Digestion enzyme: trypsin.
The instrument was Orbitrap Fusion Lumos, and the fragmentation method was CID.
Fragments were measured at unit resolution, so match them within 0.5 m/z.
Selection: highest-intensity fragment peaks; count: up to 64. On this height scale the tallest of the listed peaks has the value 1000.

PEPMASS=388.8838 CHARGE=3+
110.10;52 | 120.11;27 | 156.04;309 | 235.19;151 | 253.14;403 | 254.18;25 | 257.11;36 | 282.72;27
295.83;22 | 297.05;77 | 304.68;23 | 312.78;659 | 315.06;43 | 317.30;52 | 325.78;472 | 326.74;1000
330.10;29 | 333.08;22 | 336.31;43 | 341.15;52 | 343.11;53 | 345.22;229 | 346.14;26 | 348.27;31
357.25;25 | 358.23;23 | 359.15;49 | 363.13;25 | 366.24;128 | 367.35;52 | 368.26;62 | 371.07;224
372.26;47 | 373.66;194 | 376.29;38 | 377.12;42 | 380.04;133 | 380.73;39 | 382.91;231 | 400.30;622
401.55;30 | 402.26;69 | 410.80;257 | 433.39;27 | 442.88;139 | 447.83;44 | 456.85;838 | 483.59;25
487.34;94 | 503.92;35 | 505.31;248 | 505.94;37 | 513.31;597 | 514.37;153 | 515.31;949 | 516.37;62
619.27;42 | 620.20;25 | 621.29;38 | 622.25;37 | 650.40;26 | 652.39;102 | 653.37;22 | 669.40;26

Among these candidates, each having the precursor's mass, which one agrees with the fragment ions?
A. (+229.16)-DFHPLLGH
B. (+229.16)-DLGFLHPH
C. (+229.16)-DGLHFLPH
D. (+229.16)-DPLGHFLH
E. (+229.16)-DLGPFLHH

It is C, (+229.16)-DGLHFLPH. The counts of b and y ions that match are 6 for A, 9 for B, 16 for C, 4 for D and 7 for E.

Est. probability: 0.99
Assignments: [(326.74, "b4^2"), (515.31, "b3"), (456.85, "b6^2"), (400.30, "b5^2"), (513.31, "y4"), (325.78, "y5^2"), (253.14, "y2"), (156.04, "y1"), (410.80, "y7^2"), (505.31, "b7^2"), (345.22, "b1"), (514.37, "y4+i"), (235.19, "y2-H2O"), (366.24, "y3"), (652.39, "b4"), (487.34, "a3"), (402.26, "b2"), (516.37, "b3+i"), (110.10, "H immonium"), (348.27, "y3-H2O"), (120.11, "F immonium"), (650.40, "y5"), (653.37, "b4+i")]